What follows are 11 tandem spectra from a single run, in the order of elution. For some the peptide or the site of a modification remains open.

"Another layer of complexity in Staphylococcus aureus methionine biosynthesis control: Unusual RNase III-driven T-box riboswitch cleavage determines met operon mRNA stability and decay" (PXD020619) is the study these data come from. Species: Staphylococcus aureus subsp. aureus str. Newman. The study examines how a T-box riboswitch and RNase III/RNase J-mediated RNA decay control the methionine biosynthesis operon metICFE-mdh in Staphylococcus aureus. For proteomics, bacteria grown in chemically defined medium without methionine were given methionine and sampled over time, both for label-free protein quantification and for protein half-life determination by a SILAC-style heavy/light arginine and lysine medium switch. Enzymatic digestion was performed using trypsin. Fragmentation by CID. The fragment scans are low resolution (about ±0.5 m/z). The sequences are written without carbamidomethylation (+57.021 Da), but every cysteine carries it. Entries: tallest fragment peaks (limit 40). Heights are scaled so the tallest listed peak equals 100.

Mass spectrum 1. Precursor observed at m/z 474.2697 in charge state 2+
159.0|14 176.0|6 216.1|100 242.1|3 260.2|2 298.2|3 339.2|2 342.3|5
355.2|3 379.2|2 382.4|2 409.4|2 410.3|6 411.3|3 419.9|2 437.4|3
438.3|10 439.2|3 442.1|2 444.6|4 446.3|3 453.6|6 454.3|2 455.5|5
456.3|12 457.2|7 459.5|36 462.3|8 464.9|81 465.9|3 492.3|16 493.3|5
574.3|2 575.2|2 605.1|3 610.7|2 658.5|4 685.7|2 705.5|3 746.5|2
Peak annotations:
mz,ion
456.3,y4
242.1,b3
355.2,b4
492.3,b5
438.3,y4-H2O
658.5,b7-H2O
464.9,precursor-H2O++
493.3,b5 iso1
Rank 1: ALGIHSPSR[Label:13C(6)15N(4)] (confidence 0.95)
Calculated monoisotopic mass: 946.5224 Da; Error: +2.6 ppm; Bonds covered: 3 of 8; Precursor neutral mass: 946.525 Da

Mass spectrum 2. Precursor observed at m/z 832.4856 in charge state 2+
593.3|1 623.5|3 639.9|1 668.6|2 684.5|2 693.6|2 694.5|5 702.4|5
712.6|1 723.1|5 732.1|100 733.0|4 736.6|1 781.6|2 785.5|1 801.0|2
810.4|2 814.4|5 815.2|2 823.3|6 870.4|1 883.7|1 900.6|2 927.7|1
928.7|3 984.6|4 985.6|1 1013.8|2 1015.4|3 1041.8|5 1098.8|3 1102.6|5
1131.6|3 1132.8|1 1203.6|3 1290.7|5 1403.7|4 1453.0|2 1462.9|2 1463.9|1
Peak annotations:
mz,ion
623.5,y7
668.6,b6
781.6,b7
928.7,b8
1041.8,b9
1098.8,b10
Rank 1: R[Label:13C(6)15N(4)]PIGSFIFLGPTGVGK[Label:13C(6)15N(2)] (confidence 0.55); R[Label:13C(6)15N(4)]PIGSFLFLGPTGVGK[Label:13C(6)15N(2)] (confidence 0.20)
Precursor neutral mass: 1662.957 Da

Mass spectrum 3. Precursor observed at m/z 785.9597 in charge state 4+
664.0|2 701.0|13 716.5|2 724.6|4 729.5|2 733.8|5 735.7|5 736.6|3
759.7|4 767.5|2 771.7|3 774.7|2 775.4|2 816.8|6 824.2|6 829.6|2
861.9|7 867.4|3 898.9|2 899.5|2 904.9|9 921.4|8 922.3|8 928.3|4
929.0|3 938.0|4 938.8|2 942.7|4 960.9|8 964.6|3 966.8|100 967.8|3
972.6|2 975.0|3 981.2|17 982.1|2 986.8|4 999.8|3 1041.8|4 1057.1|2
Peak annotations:
mz,ion
716.5,y6
829.6,y7
942.7,y8
701.0,b18+++
921.4,b8 or y16++
Rank 1: TVEVLK[Label:13C(6)15N(2)]QDQNK[Label:13C(6)15N(2)]PLPVEHQVLIIYALTK[Label:13C(6)15N(2)] (confidence 0.75)
Precursor neutral mass: 3139.810 Da

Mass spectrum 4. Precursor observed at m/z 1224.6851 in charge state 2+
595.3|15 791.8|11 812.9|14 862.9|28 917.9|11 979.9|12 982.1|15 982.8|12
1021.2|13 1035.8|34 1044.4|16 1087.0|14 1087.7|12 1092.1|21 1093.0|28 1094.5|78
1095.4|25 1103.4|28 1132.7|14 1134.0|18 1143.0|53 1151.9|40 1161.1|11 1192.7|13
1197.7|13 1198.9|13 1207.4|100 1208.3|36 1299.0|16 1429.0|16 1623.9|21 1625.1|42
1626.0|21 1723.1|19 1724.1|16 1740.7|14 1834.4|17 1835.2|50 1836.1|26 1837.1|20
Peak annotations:
mz,ion
595.3,y5
1429.0,y12
1625.1,y14
1835.2,y16
982.1,y17++
1103.4,y19++
1161.1,y20++
1094.5,y19-H2O++
1132.7,b10-NH3
1723.1,b15-H2O
1035.8,b18-H2O++
1143.0,b20-H2O++
1151.9,b20++ or y20-H2O++
1626.0,y14 iso1
Rank 1: QDQNKPLPVEHQ[Deamidated]VLIIYALTK (confidence 0.50); QDQN[Deamidated]KPLPVEHQVLIIYALTK (confidence 0.10)
Precursor neutral mass: 2447.356 Da

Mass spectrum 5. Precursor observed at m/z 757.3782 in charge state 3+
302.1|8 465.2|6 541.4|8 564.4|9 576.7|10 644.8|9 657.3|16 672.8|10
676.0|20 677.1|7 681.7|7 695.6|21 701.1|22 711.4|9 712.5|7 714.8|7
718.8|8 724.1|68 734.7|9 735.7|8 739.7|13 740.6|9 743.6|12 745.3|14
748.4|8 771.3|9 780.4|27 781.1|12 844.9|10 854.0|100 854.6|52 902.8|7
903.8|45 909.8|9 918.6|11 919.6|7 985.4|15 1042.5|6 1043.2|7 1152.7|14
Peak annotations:
mz,ion
541.4,y5
918.6,y8
1152.7,y10
576.7,y10++
644.8,y11++
724.1,y13++
780.4,y14++
854.0,y15++
903.8,y16++
985.4,y17++
657.3,y17+++
1042.5,y18++
302.1,b3
465.2,b4
564.4,b5
711.4,b6
734.7,b13++
695.6,y12++ or y18+++
919.6,y8 iso1
Rank 1: DADYVFLGTK[Label:13C(6)15N(2)]PHDFDALATR[Label:13C(6)15N(4)] (confidence 0.99)
Calculated monoisotopic mass: 2269.1134 Da; Error: -0.3 ppm; Bonds covered: 11 of 19; Organism: Staphylococcus aureus; Precursor neutral mass: 2269.113 Da

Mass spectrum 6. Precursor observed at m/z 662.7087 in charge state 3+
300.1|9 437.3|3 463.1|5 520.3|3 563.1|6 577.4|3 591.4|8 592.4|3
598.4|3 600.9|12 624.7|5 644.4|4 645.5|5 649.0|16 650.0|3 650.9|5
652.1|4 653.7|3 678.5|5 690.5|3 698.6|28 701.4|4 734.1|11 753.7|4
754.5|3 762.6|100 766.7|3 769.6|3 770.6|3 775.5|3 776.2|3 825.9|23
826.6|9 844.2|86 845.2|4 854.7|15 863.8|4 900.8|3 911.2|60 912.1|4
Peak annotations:
mz,ion
649.0,y12++
698.6,y13++
734.1,y14++
762.6,y15++
844.2,y16++
300.1,b3
463.1,b4
520.3,b5
591.4,y11++ or b6
600.9,b12++ or y17+++
Rank 1: DALYGAVDPNAIR[Label:13C(6)15N(4)]PLVVGK[Label:13C(6)15N(2)] (confidence 0.90)
Calculated monoisotopic mass: 1985.1065 Da; Error: -1.1 ppm; Bonds covered: 5 of 18; Organism: Staphylococcus aureus; Precursor neutral mass: 1985.104 Da

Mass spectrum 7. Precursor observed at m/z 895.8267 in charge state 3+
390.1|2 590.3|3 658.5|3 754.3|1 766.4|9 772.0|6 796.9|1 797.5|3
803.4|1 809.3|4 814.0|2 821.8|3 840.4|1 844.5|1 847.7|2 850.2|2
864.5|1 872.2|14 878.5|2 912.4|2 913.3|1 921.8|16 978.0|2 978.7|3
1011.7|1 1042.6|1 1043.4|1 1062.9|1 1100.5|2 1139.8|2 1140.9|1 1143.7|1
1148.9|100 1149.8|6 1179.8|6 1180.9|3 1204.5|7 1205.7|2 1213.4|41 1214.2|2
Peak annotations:
mz,ion
797.5,y7
1179.8,y11
590.3,y11++
658.5,y12++
772.0,y14++
821.8,y15++
872.2,y16++
921.8,y17++
978.0,y18++
1100.5,y20++
1148.9,y21++
766.4,y21+++
1213.4,y22++
809.3,y22+++
390.1,b3
1139.8,y21-H2O++
878.5,b16-H2O++
1180.9,y11 iso1
Rank 1: FIEPDEIVTVNIK[Label:13C(6)15N(2)]PAVDQSVQSLK[Label:13C(6)15N(2)] (confidence 0.99)
Calculated monoisotopic mass: 2684.4607 Da; Error: -0.9 ppm; Bonds covered: 11 of 23; Organism: Staphylococcus aureus; Precursor neutral mass: 2684.458 Da

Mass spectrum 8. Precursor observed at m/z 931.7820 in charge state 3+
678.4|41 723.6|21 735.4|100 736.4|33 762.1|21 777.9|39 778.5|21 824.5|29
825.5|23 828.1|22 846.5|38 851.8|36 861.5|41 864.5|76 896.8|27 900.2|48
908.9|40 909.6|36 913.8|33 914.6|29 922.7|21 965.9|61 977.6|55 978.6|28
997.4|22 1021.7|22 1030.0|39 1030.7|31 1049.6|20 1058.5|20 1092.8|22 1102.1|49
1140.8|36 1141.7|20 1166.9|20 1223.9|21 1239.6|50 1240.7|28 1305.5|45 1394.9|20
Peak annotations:
mz,ion
678.4,y5
735.4,y6
864.5,y7
977.6,y8
1140.8,y9
777.9,y13++
851.8,y14++
1092.8,b10
1239.6,b11
762.1,b14++
908.9,b16++
965.9,b17++
1030.0,b18++
1058.5,b19++
1102.1,b20++
1223.9,b22++
1305.5,b23++
900.2,b16-H2O++
1049.6,b19-H2O++
736.4,y6 iso1
978.6,y8 iso1
1141.7,y9 iso1
1240.7,b11 iso1
Rank 1: GVLETR[Label:13C(6)15N(4)]PELSFPADMYLEGSDQYR[Label:13C(6)15N(4)] (confidence 0.90)
Calculated monoisotopic mass: 2792.3230 Da; Error: +0.4 ppm; Bonds covered: 11 of 23; Organism: Staphylococcus aureus; Precursor neutral mass: 2792.324 Da

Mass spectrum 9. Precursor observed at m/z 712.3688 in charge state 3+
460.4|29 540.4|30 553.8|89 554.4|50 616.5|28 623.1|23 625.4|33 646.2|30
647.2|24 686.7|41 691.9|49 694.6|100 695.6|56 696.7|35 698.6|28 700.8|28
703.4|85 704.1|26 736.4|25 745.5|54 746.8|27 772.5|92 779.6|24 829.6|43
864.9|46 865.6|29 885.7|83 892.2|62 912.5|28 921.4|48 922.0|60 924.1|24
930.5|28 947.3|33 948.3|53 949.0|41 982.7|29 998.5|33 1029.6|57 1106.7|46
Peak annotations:
mz,ion
460.4,y4
646.2,y6
745.5,y7
1106.7,y10
553.8,y10++
746.8,y14++
947.3,y18++
930.5,b9
1029.6,b10
623.1,y12-H2O++
736.4,b14-H2O++
829.6,b16-H2O++
Rank 1: EITEAVTEGVPTYVSVFAGR[Label:13C(6)15N(4)] (confidence 0.90)
Calculated monoisotopic mass: 2134.0822 Da; Error: +1.1 ppm; Bonds covered: 7 of 19; Organism: Staphylococcus aureus; Precursor neutral mass: 2134.085 Da

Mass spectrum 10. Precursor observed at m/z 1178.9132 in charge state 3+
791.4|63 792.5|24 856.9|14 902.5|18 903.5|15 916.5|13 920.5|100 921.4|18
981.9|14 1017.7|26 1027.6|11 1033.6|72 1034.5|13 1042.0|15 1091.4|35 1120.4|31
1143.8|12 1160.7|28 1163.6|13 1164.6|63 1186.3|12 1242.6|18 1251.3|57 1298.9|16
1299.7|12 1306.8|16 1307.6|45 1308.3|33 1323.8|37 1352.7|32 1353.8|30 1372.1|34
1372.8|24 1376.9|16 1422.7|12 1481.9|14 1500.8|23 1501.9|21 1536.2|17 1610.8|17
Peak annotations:
mz,ion
791.4,y7
920.5,y8
1033.6,y9
1164.6,y10
1352.7,y12
1481.9,y13
1610.8,y14
1017.7,y18++
1376.9,y24++
1500.8,b13
1120.4,b20++
1251.3,b22++
1307.6,b23++
1372.1,b24++
1536.2,b27++
902.5,y8-H2O
1163.6,y20-H2O++
1298.9,b23-H2O++
1091.4,y19++ or b19++
792.5,y7 iso1
921.4,y8 iso1
1034.5,y9 iso1
1501.9,b13 iso1
Rank 1: LLDFGVHPPTIYFPLNVEEGMMIEPTETESK at M+1 (confidence 0.80); LLDFGVHPPTIYFPLN[Deamidated]VEEGMMIEPTETESK (confidence 0.10)
Organism: Staphylococcus aureus; Precursor neutral mass: 3533.718 Da (M+1 peak)

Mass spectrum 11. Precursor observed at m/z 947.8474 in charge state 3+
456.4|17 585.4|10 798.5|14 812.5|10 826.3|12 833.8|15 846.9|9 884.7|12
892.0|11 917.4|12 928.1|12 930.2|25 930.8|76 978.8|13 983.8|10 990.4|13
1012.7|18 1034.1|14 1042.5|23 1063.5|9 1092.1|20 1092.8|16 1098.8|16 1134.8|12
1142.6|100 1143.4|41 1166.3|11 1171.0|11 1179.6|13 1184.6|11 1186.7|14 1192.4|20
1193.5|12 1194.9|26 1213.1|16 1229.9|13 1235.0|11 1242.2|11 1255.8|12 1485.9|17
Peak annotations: no assignments
Rank 1: no peptide assigned
Precursor neutral mass: 2840.520 Da